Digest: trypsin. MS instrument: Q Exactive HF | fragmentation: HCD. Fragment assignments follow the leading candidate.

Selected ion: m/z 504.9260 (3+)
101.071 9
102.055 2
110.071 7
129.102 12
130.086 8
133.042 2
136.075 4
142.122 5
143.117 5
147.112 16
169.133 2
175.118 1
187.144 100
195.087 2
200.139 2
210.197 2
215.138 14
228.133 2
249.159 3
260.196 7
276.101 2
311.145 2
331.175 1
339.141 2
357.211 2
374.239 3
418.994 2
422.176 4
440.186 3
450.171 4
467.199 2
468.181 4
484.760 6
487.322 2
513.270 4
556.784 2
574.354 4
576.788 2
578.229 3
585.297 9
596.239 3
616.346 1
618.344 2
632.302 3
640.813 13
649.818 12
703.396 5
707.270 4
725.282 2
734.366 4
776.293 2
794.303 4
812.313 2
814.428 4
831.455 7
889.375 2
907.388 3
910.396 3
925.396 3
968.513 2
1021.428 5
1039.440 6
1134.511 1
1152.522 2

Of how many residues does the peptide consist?
The peptide has 14 residues.

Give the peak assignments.
y1 +K 147.11; y2 +I 260.20; y3 +N 374.24; y4 +L 487.32; y5 +S 574.35; y6 +E 703.40; y7 +Q 831.46; y8 +H 968.51; y8²⁺ 484.76; y9²⁺ +G 513.27; y10²⁺ +S 556.78; y11²⁺ +G 585.30; y12²⁺ +E 649.82; b2 +TI 215.14; y1-H2O 129.10; y1-NH3 130.09; y3-NH3 357.21; y7-NH3 814.43; y11-NH3²⁺ 576.79; y12-H2O²⁺ 640.81; a2 187.14; GH internal 195.09; LN-CO internal 200.14; LN internal 228.13; GSGH internal 339.14; imm Q 101.07; imm E 102.06; imm H 110.07

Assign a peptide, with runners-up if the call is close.
TIEGSGHQESLNIK (very strong, 99%)